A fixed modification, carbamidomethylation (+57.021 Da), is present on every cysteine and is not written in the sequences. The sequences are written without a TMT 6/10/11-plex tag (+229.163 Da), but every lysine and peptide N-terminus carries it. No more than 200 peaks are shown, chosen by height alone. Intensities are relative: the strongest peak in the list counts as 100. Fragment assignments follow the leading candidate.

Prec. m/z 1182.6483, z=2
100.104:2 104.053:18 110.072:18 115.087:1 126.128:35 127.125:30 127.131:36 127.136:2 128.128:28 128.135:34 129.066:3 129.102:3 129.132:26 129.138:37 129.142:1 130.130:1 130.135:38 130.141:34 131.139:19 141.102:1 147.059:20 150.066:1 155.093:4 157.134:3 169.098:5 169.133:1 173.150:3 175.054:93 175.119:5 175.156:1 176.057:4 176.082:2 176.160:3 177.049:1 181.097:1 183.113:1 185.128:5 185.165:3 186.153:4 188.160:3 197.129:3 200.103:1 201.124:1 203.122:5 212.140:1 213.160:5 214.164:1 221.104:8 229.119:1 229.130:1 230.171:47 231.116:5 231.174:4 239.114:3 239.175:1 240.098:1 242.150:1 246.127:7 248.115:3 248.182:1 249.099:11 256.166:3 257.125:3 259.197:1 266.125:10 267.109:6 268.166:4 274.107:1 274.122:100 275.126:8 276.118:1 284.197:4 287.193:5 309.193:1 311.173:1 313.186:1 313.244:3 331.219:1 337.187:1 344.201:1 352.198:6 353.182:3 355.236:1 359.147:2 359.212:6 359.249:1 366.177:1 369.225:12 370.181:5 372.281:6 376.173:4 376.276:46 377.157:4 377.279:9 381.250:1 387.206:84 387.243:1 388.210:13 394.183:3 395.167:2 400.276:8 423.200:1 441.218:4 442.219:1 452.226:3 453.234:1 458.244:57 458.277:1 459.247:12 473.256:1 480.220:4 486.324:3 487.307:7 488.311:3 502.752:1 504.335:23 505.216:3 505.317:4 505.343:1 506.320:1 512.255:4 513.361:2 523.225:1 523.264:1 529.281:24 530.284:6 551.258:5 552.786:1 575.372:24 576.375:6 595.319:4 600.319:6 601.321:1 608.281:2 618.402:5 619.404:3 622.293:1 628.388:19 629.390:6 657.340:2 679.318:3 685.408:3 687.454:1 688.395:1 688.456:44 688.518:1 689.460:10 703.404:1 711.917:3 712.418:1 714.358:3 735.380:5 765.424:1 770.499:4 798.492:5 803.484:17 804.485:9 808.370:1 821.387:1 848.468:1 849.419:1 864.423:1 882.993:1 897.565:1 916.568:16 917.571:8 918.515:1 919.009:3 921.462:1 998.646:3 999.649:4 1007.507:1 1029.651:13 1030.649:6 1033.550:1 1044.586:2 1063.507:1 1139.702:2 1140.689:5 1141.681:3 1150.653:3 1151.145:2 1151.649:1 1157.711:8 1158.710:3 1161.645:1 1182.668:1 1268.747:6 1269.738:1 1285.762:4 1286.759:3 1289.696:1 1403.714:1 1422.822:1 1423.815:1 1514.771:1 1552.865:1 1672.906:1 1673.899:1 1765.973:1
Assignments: y1 +R (175.119), y3 +PP (369.225), y5 +PE (595.319), y7 +GI (765.424), b1 +G (287.193), b2 +L (400.276), b3 +L (513.361), b4 +D (628.388), b5 +G (685.408), b6 +L (798.492), b7 +V (897.565), y3-17 (352.198), y10-64 (1044.586), y13-64 (1289.696), y17-64 (1672.906), a1 (259.197), a2 (372.281), a6 (770.499), precursor-64^2+ (1150.653), Imm-M (104.053), tag ion (230.171), reporter ion (126.128), reporter ion (127.125), reporter ion (127.131), reporter ion (127.136), reporter ion (128.128), reporter ion (128.135), reporter ion (129.132), reporter ion (129.138), reporter ion (129.142), reporter ion (130.130), reporter ion (130.135), reporter ion (130.141), reporter ion (131.139), tag ion 13C (231.174), b4 13C (629.390), precursor-64^2+ 13C (1151.145), precursor-64^2+ 13C2 (1151.649), y17-64 13C (1673.899)
Proposed peptide: GLLDGLVNGSTPM(ox)VGIPEPPR - fairly high, 90%
Modified residues: oxidation on M13
Calculated monoisotopic mass: 2363.2722 Da
Error: +4.2 ppm
Intensity explained: 33%
Protein match: Synaptopodin 2-like protein (Synpo2l, Q8BWB1)
Observed mass: 2363.282 Da
Residues whose order the peaks leave open: N8-V14, G15-I16, P17-E18

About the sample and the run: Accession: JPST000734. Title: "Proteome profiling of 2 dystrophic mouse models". Organism of origin: Mus musculus. Experimental condition: strain: C57BL/6 background; material: tibialis anterior muscle; health: mixed: healthy and Duchenne muscular dystrophy models; time: 80 weeks of age; multiplexed genotypes: wild type, mdx, mdx52 (3 mice each); fraction: IEF fraction 35. Proteolysis was carried out with trypsin. The spectra come from Q Exactive, and fragmentation was by HCD.